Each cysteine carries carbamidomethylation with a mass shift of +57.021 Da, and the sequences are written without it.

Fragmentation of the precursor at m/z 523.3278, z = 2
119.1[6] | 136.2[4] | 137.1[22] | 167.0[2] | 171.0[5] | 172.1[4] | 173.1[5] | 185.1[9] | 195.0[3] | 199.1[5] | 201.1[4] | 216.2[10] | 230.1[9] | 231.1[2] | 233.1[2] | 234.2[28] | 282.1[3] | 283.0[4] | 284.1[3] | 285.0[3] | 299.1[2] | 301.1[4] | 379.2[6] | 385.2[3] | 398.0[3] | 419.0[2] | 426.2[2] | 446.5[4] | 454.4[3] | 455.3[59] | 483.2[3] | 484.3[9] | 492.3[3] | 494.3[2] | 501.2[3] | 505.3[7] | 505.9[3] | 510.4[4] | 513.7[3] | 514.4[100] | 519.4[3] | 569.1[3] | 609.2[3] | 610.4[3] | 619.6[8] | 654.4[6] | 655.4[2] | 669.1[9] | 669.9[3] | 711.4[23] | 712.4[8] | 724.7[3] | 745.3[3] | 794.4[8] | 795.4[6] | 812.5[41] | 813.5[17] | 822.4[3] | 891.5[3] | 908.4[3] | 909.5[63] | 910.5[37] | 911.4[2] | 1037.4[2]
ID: K(+8)PTGGIVTVR(+10)
How sure: confident
Mods: a heavy SILAC label on K1 and a heavy SILAC label on R10
Calculated monoisotopic mass: 1044.6410 Da
Error: +0.0 ppm
Backbone bonds with an ion: 8 of 9
Measured neutral mass: 1044.641 Da
Fragment annotation: 167.0 -> y1-H2O; 185.1 -> y1; 216.2 -> b2-H2O; 234.2 -> b2; 299.1 -> y5++; 385.2 -> y3; 455.3 -> y9++; 484.3 -> y4; 514.4 -> precursor-H2O++; 654.4 -> y6; 655.4 -> y6 iso1; 711.4 -> y7; 712.4 -> y7 iso1; 794.4 -> y8-H2O; 812.5 -> y8; 813.5 -> y8 iso1; 891.5 -> y9-H2O; 909.5 -> y9; 910.5 -> y9 iso1

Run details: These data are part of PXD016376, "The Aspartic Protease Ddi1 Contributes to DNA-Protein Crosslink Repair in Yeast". The sample comes from Saccharomyces cerevisiae. Recorded for this sample: material: chromatin fraction. Enzymatic digestion was performed using trypsin. The measurements used Orbitrap Fusion as the mass spectrometer and HCD for fragmentation. Fragments were measured at unit resolution, so match them within 0.5 m/z.